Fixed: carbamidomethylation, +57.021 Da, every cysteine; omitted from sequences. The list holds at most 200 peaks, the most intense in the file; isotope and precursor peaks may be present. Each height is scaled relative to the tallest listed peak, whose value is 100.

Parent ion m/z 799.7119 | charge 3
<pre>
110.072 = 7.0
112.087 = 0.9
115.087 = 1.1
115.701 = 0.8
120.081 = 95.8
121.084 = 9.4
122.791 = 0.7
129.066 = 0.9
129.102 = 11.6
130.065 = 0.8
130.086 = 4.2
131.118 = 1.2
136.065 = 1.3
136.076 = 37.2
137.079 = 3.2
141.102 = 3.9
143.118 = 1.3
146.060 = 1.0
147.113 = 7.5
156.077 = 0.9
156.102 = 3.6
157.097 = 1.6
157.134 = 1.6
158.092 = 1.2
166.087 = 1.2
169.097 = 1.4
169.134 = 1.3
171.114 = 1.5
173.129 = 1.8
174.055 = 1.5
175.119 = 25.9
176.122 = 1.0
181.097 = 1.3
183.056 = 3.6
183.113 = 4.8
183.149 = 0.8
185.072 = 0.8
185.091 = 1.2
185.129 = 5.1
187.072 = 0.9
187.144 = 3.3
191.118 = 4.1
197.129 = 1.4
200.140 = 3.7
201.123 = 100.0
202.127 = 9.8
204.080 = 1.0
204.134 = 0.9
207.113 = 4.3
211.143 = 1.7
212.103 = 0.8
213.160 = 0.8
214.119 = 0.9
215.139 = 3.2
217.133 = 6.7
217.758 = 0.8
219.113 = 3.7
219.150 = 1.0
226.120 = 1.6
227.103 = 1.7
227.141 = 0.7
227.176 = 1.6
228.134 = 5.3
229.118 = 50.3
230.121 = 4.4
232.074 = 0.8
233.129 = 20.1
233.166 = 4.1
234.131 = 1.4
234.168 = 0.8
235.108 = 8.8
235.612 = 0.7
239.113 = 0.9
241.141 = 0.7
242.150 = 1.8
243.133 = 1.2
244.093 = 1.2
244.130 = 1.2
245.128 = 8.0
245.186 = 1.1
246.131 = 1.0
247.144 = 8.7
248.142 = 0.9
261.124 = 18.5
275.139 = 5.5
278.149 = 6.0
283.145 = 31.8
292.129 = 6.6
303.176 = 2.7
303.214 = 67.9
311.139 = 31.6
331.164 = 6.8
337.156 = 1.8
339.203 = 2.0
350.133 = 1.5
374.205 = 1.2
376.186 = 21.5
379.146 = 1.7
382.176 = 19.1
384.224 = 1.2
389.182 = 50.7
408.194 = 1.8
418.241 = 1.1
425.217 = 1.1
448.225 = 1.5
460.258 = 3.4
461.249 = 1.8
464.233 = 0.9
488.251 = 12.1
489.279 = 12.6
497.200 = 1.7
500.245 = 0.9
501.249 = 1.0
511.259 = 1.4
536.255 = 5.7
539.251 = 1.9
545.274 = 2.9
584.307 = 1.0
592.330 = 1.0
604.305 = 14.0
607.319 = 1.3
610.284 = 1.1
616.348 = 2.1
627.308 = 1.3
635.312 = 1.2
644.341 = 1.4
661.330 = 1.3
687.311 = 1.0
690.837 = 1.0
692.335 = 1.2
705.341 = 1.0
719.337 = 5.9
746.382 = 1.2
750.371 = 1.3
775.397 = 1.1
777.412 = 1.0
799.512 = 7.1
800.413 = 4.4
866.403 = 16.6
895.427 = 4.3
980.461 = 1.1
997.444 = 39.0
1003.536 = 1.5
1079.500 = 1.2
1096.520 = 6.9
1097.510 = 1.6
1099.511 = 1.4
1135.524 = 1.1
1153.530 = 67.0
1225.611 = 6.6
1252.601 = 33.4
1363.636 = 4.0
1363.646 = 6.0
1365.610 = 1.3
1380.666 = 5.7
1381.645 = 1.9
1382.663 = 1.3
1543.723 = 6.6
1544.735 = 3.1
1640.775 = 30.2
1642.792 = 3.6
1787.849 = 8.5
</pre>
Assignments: [(175.119, "y1"), (303.214, "y2"), (418.241, "y3"), (489.279, "y4"), (604.305, "y5"), (719.337, "y6"), (866.403, "y7"), (997.444, "y8"), (1096.520, "y9"), (1153.530, "y10"), (1252.601, "y11"), (1380.666, "y12"), (690.837, "y12++"), (1543.723, "y13"), (1640.775, "y14"), (1787.849, "y15"), (229.118, "b2"), (376.186, "b3"), (539.251, "b4"), (610.284, "b5"), (158.092, "y1-NH3"), (1135.524, "y10-H2O"), (1363.636, "y12-NH3"), (201.123, "a2"), (511.259, "a4"), (129.102, "int VG-CO"), (157.097, "int VG"), (187.072, "int DA"), (191.118, "int AF-CO"), (200.140, "int QV-CO"), (207.113, "int YA-CO"), (217.133, "int FP-CO"), (219.113, "int AF"), (228.134, "int QV"), (233.129, "int PY-CO"), (235.108, "int YA"), (244.130, "int DK"), (245.128, "int FP"), (261.124, "int PY"), (283.145, "int FY-CO"), (292.129, "int YQ"), (311.139, "int FY"), (382.176, "int FYA"), (384.224, "int QVGV"), (389.182, "int PYQ"), (408.194, "int FPY"), (488.251, "int PYQV"), (536.255, "int FPYQ"), (545.274, "int PYQVG"), (644.341, "int PYQVGV"), (112.087, "Imm-R-NH3"), (120.081, "Imm-F"), (136.076, "Imm-Y"), (121.084, "Imm-F iso1"), (137.079, "Imm-Y iso1"), (176.122, "y1 iso1"), (202.127, "a2 iso1"), (230.121, "b2 iso1"), (234.131, "int PY-CO iso1"), (246.131, "int FP iso1"), (1544.735, "y13 iso1")]
Likeliest peptide: DIFYAFPYQVGVMFDDADKR, probability 99%
Modified residues: none
Precursor error: -0.4 ppm
Share of listed intensity explained: 82%
Cleavages seen: 18 of 19
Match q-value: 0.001
Neutral mass: 2396.114 Da
Termini: one end was not made by the enzyme
Order taken from the database: D1-I2

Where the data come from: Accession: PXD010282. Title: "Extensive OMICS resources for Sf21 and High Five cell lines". Species in the dataset: Spodoptera frugiperda and Trichoplusia ni. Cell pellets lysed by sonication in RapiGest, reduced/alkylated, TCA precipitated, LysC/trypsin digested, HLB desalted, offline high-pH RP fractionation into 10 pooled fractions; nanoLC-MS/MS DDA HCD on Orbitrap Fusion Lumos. Conditions of this sample: strain: Sf21; material: cells; extract: tryptic peptides, high pH reversed-phase prefractionated; method: MaxQuant Andromeda peak list, HCD FTMS. Digestion was done with trypsin. Note that fragments of known charge are reported as if singly charged.